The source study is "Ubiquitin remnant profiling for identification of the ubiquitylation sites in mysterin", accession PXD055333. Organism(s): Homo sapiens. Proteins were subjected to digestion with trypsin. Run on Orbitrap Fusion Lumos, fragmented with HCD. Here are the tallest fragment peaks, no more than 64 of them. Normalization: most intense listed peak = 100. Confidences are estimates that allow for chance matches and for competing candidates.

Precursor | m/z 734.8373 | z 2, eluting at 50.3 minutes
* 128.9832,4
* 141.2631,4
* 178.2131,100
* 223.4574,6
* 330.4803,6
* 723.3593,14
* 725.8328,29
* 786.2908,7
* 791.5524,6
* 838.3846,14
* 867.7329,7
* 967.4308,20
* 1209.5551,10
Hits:
  QMK(gg)EDGAC(cam)LFR (fairly confident)
Modifications: a diglycine remnant of ubiquitin on K3 and carbamidomethylation on C8
Calculated mass: 1467.6599 Da
Precursor error: +0.1 ppm
Source protein: OTU domain-containing protein 5 (OTUD5, Q96G74)
Residues: 217-227
Neutral mass: 1467.660 Da
Order not shown by the fragments: Q1-M2, G6-R11
Assigned peaks: 723.3593: y6; 725.8328: parent-H2O^2+; 838.3846: y7; 967.4308: y8; 1209.5551: y9